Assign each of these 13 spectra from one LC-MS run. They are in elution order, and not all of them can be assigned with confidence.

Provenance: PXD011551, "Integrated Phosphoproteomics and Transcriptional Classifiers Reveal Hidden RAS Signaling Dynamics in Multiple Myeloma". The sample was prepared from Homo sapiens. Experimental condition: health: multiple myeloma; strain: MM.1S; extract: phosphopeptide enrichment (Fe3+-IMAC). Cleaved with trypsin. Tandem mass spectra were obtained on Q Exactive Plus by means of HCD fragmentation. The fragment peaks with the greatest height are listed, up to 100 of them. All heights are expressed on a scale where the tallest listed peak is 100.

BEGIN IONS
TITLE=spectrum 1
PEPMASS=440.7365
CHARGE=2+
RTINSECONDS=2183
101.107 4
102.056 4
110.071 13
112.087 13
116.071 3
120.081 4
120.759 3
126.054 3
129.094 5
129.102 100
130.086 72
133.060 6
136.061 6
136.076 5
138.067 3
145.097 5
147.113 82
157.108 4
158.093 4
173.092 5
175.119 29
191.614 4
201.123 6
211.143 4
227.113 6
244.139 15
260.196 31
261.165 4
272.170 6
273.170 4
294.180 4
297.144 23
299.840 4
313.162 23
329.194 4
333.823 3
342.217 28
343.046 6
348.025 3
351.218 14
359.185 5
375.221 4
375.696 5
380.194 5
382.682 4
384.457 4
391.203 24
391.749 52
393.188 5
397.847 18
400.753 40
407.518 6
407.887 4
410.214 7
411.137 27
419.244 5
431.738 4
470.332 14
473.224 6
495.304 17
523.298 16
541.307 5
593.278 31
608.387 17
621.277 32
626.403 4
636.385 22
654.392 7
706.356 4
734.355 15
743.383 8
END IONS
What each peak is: y1 +K (147.113), y2 +L (260.196), y4 +PL (470.332), b2 +SR (244.139), b3 +S[+79.9663] (411.137), b5 +PL (621.277), b6 +L (734.355), y1-H2O (129.102), y1-NH3 (130.086), b2-NH3 (227.113), b3-H3PO4 (313.162), b4-H3PO4 (410.214), b5-H3PO4 (523.298), b6-H3PO4 (636.385), a5 (593.278), precursor-H3PO4^2 (391.749), internal PL (211.143), imm K (101.107), imm R-NH3 (112.087)
ID: SRS[+79.9663]PLLK
Assignment confidence: almost certain
Other possibilities: none
Protein: Coiled-coil domain-containing protein 149 (CCDC149, Q6ZUS6)
Taxon: Homo sapiens

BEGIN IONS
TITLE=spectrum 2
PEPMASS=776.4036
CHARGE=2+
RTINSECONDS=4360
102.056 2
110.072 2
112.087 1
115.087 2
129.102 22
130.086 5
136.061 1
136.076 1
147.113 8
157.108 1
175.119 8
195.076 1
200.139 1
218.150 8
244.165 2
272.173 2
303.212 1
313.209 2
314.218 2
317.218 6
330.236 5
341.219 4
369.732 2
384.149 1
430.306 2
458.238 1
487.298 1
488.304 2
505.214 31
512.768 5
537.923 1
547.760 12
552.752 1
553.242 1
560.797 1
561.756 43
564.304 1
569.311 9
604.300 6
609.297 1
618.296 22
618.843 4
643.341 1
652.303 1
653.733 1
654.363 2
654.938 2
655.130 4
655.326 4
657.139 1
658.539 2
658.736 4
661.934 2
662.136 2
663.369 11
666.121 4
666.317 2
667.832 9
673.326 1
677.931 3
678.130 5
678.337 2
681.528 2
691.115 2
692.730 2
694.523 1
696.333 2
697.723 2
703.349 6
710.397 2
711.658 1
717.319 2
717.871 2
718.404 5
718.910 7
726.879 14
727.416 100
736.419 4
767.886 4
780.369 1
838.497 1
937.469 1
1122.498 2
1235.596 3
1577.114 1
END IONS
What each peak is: y1 +K (147.113), y2 +A (218.150), y3 +V (317.218), y4 +I (430.306), b2 +RR (313.209), b9^2 (505.214), b10 +L (1122.498), b10^2 (561.756), b11 +I (1235.596), b11^2 (618.296), b12^2 +V (667.832), b13^2 +A (703.349), y1-H2O (129.102), y1-NH3 (130.086), y2-H2O (200.139), b10-H3PO4^2 (512.768), b10-H2O^2 (552.752), b10-NH3^2 (553.242), b11-H3PO4^2 (569.311), b11-H2O^2 (609.297), b12-H3PO4^2 (618.843), b13-H3PO4^2 (654.363), precursor-H3PO4^2 (727.416), precursor-NH3^2 (767.886), internal NLI (341.219), imm E (102.056), imm R-NH3 (112.087)
ID: RRSGAS[+79.9663]EANLIVAK
Assignment confidence: about even
Other possibilities: RRS[+79.9663]GASEANLIVAK [about even]
Positional isomers that this scan does not fully resolve.
Protein: Proliferation marker protein Ki-67 (MKI67, P46013)
Taxon: Homo sapiens

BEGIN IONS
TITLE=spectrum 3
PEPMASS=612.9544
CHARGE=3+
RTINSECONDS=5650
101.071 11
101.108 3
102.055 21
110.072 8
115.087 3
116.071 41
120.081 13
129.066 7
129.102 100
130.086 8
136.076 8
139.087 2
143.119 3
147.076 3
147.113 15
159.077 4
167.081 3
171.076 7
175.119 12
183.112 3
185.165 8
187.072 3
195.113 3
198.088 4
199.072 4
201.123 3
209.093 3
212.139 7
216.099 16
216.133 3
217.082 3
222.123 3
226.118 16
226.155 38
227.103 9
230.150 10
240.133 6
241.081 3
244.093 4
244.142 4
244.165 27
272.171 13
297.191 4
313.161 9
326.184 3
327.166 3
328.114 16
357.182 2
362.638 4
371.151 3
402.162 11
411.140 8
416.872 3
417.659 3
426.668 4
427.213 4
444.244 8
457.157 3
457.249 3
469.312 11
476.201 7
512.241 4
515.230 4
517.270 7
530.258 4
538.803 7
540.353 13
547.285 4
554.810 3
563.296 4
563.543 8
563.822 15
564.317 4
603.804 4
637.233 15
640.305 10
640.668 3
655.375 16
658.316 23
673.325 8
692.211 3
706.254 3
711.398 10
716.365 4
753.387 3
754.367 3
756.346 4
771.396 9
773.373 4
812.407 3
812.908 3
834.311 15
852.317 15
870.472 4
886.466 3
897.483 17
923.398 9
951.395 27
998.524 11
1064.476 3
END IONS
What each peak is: y1 +P (116.071), y6 (716.365), y7 +G (773.373), y8 +I (886.466), b2 +SR (244.142), b3 +S[+79.9663] (411.140), b5 +PE (637.233), b6^2 +S (362.638), b7^2 +Q (426.668), b8 +V (951.395), b8^2 (476.201), b9 +I (1064.476), y2-H2O (226.118), y2-NH3 (227.103), y7-NH3 (756.346), b3-H3PO4 (313.161), b6-H2O (706.254), b7-H2O (834.311), b7-H2O^2 (417.659), b8-H3PO4^2 (427.213), b15-H3PO4^2 (812.407), a8 (923.398), internal GENT (402.162), imm Q (101.071), imm K (101.108), imm E (102.055), b15-H3PO4^2 isotope (812.908)
ID: SRS[+79.9663]PESQVIGENTKQP
Assignment confidence: almost certain
Other possibilities: none
Protein: Isoform 2 of Zinc finger Ran-binding domain-containing protein 2 (ZRANB2, O95218-2)
Taxon: Homo sapiens

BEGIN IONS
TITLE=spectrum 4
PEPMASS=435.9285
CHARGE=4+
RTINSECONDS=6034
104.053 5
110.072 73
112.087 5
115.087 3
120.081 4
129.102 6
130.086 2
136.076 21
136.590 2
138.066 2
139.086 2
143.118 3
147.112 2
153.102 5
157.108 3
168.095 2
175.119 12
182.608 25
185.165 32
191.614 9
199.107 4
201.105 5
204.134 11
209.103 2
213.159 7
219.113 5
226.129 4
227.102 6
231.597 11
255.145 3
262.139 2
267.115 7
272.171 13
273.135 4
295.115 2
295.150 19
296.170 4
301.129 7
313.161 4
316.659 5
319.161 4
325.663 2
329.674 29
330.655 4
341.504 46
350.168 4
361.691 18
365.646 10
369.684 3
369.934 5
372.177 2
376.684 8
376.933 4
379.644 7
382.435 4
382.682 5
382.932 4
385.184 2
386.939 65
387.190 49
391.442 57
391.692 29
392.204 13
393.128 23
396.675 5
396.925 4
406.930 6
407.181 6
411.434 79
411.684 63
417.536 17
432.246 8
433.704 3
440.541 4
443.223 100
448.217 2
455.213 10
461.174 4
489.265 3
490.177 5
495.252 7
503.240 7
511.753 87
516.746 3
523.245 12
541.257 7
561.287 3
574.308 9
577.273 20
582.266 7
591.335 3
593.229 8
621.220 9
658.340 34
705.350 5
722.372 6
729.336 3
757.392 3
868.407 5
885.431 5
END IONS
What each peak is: y1 +R (175.119), y2 +P (272.171), y2^2 (136.590), y4 +YR (591.335), y4^2 (296.170), y5 +M (722.372), y5^2 (361.691), y6^2 +Y (443.223), y7^2 +H (511.753), y7^3 (341.504), y8^2 +M (577.273), y8^3 (385.184), y9^3 +P (417.536), y1-H2O (157.108), y2-NH3 (255.145), y4-NH3 (574.308), y5-NH3 (705.350), y6-NH3 (868.407), y7-NH3^2 (503.240), b2-H3PO4 (226.129), b3-H3PO4 (393.128), b4-H3PO4 (490.177), b5-H3PO4 (621.220), b6-H3PO4^2 (379.644), b7-H3PO4^2 (461.174), precursor-H3PO4^4 (411.434), internal HY-CO (273.135), internal HY (301.129), imm M (104.053), imm H (110.072), imm R-NH3 (112.087), imm Y (136.076), precursor-H3PO4^4 isotope (411.684)
ID: S[+79.9663]RS[+79.9663]PMHYMYRPR
Assignment confidence: almost certain
Other possibilities: none
Protein: Zinc finger protein 638 (ZNF638, Q14966)
Taxon: Homo sapiens

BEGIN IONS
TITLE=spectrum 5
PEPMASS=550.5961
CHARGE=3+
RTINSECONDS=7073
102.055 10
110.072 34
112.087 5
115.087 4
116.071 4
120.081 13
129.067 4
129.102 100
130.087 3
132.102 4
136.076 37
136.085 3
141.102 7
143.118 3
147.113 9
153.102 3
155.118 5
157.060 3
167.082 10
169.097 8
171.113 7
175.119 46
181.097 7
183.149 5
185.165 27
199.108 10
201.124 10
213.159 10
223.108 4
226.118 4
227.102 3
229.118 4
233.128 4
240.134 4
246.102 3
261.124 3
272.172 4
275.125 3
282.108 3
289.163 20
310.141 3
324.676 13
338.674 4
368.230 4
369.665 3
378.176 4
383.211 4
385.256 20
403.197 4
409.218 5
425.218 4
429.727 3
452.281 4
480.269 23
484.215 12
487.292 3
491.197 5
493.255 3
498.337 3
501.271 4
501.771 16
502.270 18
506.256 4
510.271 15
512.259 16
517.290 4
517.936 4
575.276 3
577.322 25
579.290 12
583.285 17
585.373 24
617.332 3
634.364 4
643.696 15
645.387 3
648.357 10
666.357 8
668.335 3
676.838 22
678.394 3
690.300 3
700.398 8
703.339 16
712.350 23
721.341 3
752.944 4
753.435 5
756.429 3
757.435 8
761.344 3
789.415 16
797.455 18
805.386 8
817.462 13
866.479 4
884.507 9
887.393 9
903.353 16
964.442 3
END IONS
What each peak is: y1 +R (175.119), y3 +PL (385.256), y4 +L (498.337), y5 +S (585.373), y6 +D (700.398), y7 +P (797.455), y8 +S[+79.9663] (964.442), y13^2 (761.344), y3-NH3 (368.230), y8-H3PO4 (866.479), y9-H3PO4^2 (502.270), y12-H3PO4^2 (676.838), y13-H3PO4^2 (712.350), b7-H3PO4^2 (378.176), b9-H3PO4^2 (484.215), precursor-H3PO4^3 (517.936), imm H (110.072), imm R-NH3 (112.087), imm F (120.081)
ID: KASFDHS[+79.9663]PDSLPLR
Assignment confidence: almost certain
Other possibilities: none
Protein: Lysine-specific histone demethylase 2 (KDM1B, Q8NB78)
Taxon: Homo sapiens

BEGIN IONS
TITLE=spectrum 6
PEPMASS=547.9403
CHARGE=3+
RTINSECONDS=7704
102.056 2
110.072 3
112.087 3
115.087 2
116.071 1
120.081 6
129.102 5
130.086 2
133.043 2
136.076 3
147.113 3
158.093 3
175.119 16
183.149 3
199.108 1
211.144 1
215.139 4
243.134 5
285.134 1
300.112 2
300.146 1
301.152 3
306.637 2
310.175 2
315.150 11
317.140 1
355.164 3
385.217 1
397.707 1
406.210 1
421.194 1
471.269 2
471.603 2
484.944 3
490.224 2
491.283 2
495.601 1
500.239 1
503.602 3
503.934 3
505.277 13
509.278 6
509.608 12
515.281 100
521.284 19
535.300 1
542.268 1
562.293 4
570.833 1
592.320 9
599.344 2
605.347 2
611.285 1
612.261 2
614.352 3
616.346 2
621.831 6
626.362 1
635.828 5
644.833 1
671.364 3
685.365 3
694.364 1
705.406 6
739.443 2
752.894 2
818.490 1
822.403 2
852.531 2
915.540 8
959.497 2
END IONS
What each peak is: y1 +R (175.119), y4 +NFV (535.300), y5 +G (592.320), y6 +L (705.406), y7 +L (818.490), y8 +P (915.540), b2 +C[+57.0215]R (317.140), b10^2 (611.285), y1-NH3 (158.093), y10-H3PO4^2 (570.833), y11-H3PO4^2 (614.352), b2-NH3 (300.112), b5-H3PO4^2 (315.150), b9-H3PO4^2 (505.277), b10-H3PO4^2 (562.293), b11-H3PO4^2 (635.828), b12-H3PO4^2 (685.365), a1 (133.043), precursor-H3PO4^3 (515.281), precursor-NH3^3 (542.268), internal PL-CO (183.149), internal PL (211.144), imm R-NH3 (112.087), imm F (120.081)
ID: C[+57.0215]RSS[+79.9663]RPLLGNFVR
Assignment confidence: more likely than not
Other possibilities: C[+57.0215]RS[+79.9663]SRPLLGNFVR [less likely]
Positional isomers that this scan does not fully resolve.
Protein: Transmembrane channel-like protein 6 (TMC6, Q7Z403)
Taxon: Homo sapiens

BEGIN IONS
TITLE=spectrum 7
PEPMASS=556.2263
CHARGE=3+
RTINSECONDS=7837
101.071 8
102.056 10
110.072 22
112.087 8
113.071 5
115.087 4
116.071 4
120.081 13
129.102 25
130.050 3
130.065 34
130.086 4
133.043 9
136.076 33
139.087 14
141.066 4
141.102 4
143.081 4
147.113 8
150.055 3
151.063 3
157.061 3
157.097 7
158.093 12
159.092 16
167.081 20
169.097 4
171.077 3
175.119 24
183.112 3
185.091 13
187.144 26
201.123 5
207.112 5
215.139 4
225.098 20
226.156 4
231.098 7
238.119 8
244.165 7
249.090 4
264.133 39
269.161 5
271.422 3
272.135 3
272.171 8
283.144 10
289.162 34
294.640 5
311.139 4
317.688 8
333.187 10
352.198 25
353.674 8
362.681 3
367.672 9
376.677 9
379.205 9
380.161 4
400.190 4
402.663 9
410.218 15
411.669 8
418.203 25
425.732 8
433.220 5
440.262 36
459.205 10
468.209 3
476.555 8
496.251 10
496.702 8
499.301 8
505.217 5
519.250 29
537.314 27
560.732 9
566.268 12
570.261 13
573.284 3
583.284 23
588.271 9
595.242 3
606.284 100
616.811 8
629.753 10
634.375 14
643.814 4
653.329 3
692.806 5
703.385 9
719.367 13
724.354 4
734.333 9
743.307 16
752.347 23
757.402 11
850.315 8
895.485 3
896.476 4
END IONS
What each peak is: y1 +R (175.119), y3 +GG (289.162), y4 +E (418.203), y5 +T (519.250), y6 +S (606.284), y7 +L (719.367), b2 +SP (185.091), y1-NH3 (158.093), y3-NH3 (272.135), y4-H2O (400.190), y6-H2O (588.271), y6-H2O^2 (294.640), y12-H3PO4^2 (692.806), b2-H2O (167.081), b4-H3PO4 (410.218), b7-H3PO4 (850.315), a2 (157.097), imm E (102.056), imm R-NH3 (112.087), imm W (159.092)
ID: SPS[+79.9663]RSS[+79.9663]WLSTEGGR
Assignment confidence: less likely
Other possibilities: SPSRS[+79.9663]S[+79.9663]WLSTEGGR [less likely]; SPS[+79.9663]RS[+79.9663]SWLSTEGGR [less likely]; S[+79.9663]PSRSS[+79.9663]WLSTEGGR [less likely]
Positional isomers that this scan does not fully resolve.
Protein: Rab11 family-interacting protein 5 (RAB11FIP5, Q9BXF6)
Taxon: Homo sapiens

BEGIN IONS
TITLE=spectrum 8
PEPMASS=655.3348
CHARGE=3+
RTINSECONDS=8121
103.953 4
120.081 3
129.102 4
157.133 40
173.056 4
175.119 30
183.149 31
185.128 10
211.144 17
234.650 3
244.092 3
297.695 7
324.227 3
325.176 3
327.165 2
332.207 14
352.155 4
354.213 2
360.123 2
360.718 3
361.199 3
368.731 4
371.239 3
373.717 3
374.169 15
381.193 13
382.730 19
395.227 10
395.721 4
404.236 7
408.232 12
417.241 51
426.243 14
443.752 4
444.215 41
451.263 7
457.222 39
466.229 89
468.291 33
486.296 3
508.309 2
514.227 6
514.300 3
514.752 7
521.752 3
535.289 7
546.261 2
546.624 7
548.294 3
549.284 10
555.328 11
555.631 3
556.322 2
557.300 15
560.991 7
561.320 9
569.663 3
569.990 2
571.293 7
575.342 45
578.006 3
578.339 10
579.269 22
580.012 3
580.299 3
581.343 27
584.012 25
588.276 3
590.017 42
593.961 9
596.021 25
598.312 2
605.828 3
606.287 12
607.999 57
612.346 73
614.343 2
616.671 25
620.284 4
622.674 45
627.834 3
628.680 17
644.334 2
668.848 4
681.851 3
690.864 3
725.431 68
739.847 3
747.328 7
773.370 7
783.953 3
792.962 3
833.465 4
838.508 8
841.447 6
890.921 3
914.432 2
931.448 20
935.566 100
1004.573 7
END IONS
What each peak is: y1 +R (175.119), y3 +PV (371.239), y4 +P (468.291), y4^2 (234.650), y5 +S (555.328), y6 +G (612.346), y7 +I (725.431), y8 +I (838.508), y9 +P (935.566), y15^3 (593.961), b2 +AL (185.128), b5^2 +PRR (297.695), b6^2 +S[+79.9663] (381.193), b10^2 (620.284), y3-NH3 (354.213), y4-NH3 (451.263), y15-H3PO4^2 (841.447), b6-H3PO4^2 (332.207), b7-H3PO4^2 (382.730), b8-H3PO4 (931.448), b8-H3PO4^2 (466.229), b9-H3PO4^2 (514.752), b10-H3PO4^2 (571.293), b11-H3PO4^2 (627.834), b13-H2O^2 (739.847), a2 (157.133), precursor-H3PO4^3 (622.674), internal LP-CO (183.149), internal LP (211.144), internal PII (324.227)
ID: ALPRRS[+79.9663]TS[+79.9663]PIIGSPPVR
Assignment confidence: highly likely
Other possibilities: none
Protein: Protein PAT1 homolog 1 (PATL1, Q86TB9)
Taxon: Homo sapiens

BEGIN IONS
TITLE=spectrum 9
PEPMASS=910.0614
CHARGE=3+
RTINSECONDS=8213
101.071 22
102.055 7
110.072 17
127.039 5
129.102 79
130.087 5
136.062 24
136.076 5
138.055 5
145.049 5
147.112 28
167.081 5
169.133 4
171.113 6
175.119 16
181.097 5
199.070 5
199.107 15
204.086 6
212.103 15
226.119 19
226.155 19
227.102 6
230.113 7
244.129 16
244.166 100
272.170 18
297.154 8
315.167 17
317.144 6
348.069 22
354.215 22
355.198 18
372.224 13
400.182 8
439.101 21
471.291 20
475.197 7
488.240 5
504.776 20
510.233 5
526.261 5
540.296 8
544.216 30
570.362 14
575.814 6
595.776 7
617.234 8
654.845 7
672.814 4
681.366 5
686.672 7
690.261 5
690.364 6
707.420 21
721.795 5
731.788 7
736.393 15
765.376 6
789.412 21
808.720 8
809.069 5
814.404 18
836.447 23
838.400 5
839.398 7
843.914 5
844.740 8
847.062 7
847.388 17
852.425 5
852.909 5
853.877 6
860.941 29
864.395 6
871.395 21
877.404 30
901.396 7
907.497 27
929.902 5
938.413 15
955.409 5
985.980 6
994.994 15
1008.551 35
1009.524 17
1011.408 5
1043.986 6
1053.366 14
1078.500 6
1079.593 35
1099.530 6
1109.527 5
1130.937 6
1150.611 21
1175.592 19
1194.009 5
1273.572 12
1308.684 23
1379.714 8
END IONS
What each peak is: y1 +K (147.112), y2 +P (244.166), y3 +Q (372.224), y4 +V (471.291), y5 +V (570.362), y6 +H (707.420), y6^2 (354.215), y7 +E (836.447), y8 +A (907.497), y9 +T (1008.551), y9^2 (504.776), y10 +A (1079.593), y10^2 (540.296), y11 +A (1150.611), y11^2 (575.814), y13 +GT (1308.684), y13^2 (654.845), y14 +A (1379.714), y14^2 (690.364), y16^2 +PT (789.412), y21^2 (1043.986), b2 +DK (244.129), b3 +A (315.167), b4 +C[+57.0215] (475.197), y1-H2O (129.102), y1-NH3 (130.087), y2-H2O (226.155), y3-NH3 (355.198), y14-H2O^2 (681.366), y17-NH3^2 (864.395), y18-H3PO4^2 (852.425), y21-H3PO4^2 (994.994), y22-H3PO4^2 (1078.500), b2-H2O (226.119), b2-NH3 (227.102), b3-H2O (297.154), b5-H3PO4 (544.216), b10-H3PO4 (1053.366), b14-H3PO4^2 (690.261), b24-H3PO4^2 (1194.009), precursor-H3PO4^3 (877.404), internal PT-CO (171.113), internal PT-H2O (181.097), internal PT (199.107), internal TAG-H2O (212.103), internal TAG (230.113), imm Q (101.071), imm E (102.055), imm H (110.072)
ID: DKAC[+57.0215]S[+79.9663]PTSGS[+79.9663]PTAGTAATAEHVVQPK
Assignment confidence: highly likely
Other possibilities: DKAC[+57.0215]S[+79.9663]PTS[+79.9663]GSPTAGTAATAEHVVQPK [less likely]
Positional isomers that this scan does not fully resolve.
Protein: PR domain zinc finger protein 1 (PRDM1, O75626)
Taxon: Homo sapiens

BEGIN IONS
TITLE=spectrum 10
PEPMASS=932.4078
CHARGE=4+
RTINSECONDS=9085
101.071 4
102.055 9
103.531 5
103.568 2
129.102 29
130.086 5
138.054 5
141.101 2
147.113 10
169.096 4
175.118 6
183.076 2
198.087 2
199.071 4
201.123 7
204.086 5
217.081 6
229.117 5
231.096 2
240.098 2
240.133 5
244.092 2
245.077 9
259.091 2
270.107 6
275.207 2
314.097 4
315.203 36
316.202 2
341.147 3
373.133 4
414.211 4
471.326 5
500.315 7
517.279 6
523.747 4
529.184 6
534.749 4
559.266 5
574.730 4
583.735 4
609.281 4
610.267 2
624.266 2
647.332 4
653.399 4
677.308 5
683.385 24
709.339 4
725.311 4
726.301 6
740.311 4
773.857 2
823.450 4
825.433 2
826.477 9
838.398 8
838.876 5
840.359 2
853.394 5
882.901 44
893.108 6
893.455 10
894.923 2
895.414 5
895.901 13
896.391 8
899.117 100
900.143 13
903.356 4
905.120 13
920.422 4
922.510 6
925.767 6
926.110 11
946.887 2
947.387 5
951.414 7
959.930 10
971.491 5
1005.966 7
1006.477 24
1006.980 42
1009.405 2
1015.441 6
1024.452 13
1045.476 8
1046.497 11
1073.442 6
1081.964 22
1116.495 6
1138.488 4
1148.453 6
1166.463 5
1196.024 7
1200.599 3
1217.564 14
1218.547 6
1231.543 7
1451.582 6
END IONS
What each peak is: y1 +K (147.113), y3 +PA (315.203), y5 +ED (559.266), y10 (1045.476), y11 +A (1116.495), y12 +T (1217.564), y12^2 (609.281), y14^2 +TV (709.339), y15^2 +E (773.857), y16^2 +E (838.398), y17^2 +D (895.901), y18^2 +Q (959.930), y19^2 +E (1024.452), y20^2 +D (1081.964), y21^2 +L (1138.488), y22^2 +D (1196.024), y23^2 +A (1231.543), b11 (1166.463), b11^2 (583.735), b14 +VAD (1451.582), b14^2 (726.301), b16^2 +LD (840.359), y1-H2O (129.102), y1-NH3 (130.086), y2-NH3 (201.123), y18-NH3^2 (951.414), y19-H2O^2 (1015.441), y20-NH3^2 (1073.442), b3-H2O (314.097), b5-H3PO4 (529.184), b7-H3PO4 (725.311), b8-H3PO4 (853.394), b11-H2O (1148.453), b11-H3PO4^2 (534.749), b11-H2O^2 (574.730), b12-H2O^2 (624.266), b14-H3PO4^2 (677.308), internal DEQ (373.133), imm Q (101.071), imm E (102.055)
ID: DSENT[+79.9663]PVKGGTVADLDEQDEETVTAGGKEDEDPAK
Assignment confidence: more likely than not
Other possibilities: DS[+79.9663]ENTPVKGGTVADLDEQDEETVTAGGKEDEDPAK [less likely]
Positional isomers that this scan does not fully resolve.
Protein: SWI/SNF complex subunit SMARCC1 (SMARCC1, Q92922)
Taxon: Homo sapiens

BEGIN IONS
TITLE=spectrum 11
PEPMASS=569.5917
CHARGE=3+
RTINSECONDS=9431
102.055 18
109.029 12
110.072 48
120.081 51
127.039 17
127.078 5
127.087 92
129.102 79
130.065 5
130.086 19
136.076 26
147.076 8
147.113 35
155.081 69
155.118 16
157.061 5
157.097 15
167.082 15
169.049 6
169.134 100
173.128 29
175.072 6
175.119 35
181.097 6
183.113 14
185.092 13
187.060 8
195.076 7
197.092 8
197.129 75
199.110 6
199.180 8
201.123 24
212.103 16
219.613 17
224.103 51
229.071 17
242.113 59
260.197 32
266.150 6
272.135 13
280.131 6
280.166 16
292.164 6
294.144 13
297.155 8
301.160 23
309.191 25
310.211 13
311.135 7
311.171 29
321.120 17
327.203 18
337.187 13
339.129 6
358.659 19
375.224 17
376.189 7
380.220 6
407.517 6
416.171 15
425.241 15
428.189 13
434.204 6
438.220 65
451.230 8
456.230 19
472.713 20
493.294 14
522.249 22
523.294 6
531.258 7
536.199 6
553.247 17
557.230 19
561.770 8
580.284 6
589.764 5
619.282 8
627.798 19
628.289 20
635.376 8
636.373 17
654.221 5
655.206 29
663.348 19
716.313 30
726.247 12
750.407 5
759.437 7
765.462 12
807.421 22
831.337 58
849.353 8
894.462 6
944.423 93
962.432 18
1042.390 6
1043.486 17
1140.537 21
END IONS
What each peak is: y1 +R (175.119), y4 +HGS[+79.9663] (536.199), y8 (1042.390), b2 +GP (155.081), b3 +S (242.113), y3-H3PO4 (301.160), y4-H3PO4 (438.220), y4-H3PO4^2 (219.613), y5-H3PO4 (553.247), y6-H3PO4 (716.313), y6-H3PO4^2 (358.659), y7-H3PO4 (831.337), y7-H3PO4^2 (416.171), y8-H3PO4 (944.423), y8-H3PO4^2 (472.713), y9-H3PO4 (1043.486), y9-H3PO4^2 (522.249), y10-H3PO4 (1140.537), y11-H3PO4^2 (627.798), b3-H2O (224.103), b4-H2O (337.187), b5-H2O (451.230), a2 (127.087), internal PS-CO (157.097), internal PS-H2O (167.082), internal PV-CO (169.134), internal SL-CO (173.128), internal SL-H2O (183.113), internal PS (185.092), internal PV (197.129), internal SL (201.123), internal NP (212.103), internal PVL (310.211), internal NPV (311.171), internal PVLD (425.241), imm H (110.072), imm Y (136.076)
ID: GPSLNPVLDYDHGS[+79.9663]R
Assignment confidence: almost certain
Other possibilities: none
Protein: Matrin-3 (MATR3, P43243)
Taxon: Homo sapiens

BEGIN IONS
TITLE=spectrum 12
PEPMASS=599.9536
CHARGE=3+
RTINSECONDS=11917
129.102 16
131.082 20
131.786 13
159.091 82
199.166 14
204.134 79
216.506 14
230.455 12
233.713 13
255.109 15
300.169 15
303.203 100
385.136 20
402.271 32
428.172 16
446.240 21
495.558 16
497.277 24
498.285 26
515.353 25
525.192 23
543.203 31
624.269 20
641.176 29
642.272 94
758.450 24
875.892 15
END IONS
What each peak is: y2 +GK (204.134), y3 +V (303.203), y4 +V (402.271), y5 +L (515.353), y7 +GW (758.450), b6 (641.176), y1-H2O (129.102), b5-H3PO4 (428.172), b6-H3PO4 (543.203), b7-H3PO4 (642.272), internal WL (300.169), imm W (159.091)
ID: S[+79.9663]ATDADVVNSGWLVVGK
Assignment confidence: more likely than not
Other possibilities: SAT[+79.9663]DADVVNSGWLVVGK [less likely]
Positional isomers that this scan does not fully resolve.
Protein: Golgi-specific brefeldin A-resistance guanine nucleotide exchange factor 1 (GBF1, Q92538)
Taxon: Homo sapiens

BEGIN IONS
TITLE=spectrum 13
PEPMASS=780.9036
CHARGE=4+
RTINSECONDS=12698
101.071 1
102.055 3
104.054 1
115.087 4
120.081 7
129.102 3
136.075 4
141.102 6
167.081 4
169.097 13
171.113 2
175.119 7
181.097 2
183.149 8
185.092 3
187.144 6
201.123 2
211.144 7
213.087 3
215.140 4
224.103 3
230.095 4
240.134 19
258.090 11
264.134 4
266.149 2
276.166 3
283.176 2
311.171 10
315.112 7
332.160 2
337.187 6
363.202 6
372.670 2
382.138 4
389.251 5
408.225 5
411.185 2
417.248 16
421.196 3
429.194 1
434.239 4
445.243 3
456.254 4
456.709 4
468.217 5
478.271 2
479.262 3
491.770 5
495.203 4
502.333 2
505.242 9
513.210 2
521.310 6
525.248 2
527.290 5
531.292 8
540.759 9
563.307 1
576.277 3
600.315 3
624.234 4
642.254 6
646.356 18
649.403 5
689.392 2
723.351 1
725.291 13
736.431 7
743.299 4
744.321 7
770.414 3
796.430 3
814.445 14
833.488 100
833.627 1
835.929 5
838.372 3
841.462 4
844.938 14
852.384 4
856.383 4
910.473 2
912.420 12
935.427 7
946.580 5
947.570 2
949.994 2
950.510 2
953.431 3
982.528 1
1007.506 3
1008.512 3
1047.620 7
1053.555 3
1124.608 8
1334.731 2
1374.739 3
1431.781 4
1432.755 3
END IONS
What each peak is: y1 +R (175.119), y2 +T (276.166), y3 +L (389.251), y4 +L (502.333), y5 +F (649.403), y6 +S (736.431), y7 +P (833.488), y7^2 (417.248), y8 +I (946.580), y9 +T (1047.620), y13 (1431.781), y15^2 +PC[+57.0215] (844.938), y17^2 +PL (949.994), b2 +TI (215.140), b3 +S[+79.9663] (382.138), b9 (912.420), y15-H2O^2 (835.929), b5-H3PO4 (478.271), b7-H3PO4 (646.356), b9-H3PO4 (814.445), b11-H3PO4 (982.528), b13-H3PO4 (1124.608), b15-H3PO4 (1334.731), a2 (187.144), internal PA-CO (141.102), internal PS-H2O (167.081), internal PA (169.097), internal PL-CO (183.149), internal PS (185.092), internal PL (211.144), internal PC[+57.0215]-CO (230.095), internal APA (240.134), internal PC[+57.0215] (258.090), internal PPA (266.149), internal APAA (311.171), internal PC[+57.0215]G (315.112), internal PSF (332.160), internal PAPA (337.187), internal PPPA (363.202), internal PAPAA (408.225), internal PTET (429.194), internal PPAPA (434.239), internal IPSF (445.243), internal PAPAAA (479.262), internal PC[+57.0215]GPT (513.210), internal PAAAPL (521.310), internal PLPC[+57.0215]G (525.248), internal PPPAPA (531.292), internal PC[+57.0215]GPTE (642.254), imm E (102.055), imm F (120.081)
ID: TIS[+79.9663]PPPAPAPAAAPLPC[+57.0215]GPTETIPSFLLTR
Assignment confidence: almost certain
Other possibilities: none
Protein: Microtubule organization protein AKNA (AKNA, Q7Z591)
Taxon: Homo sapiens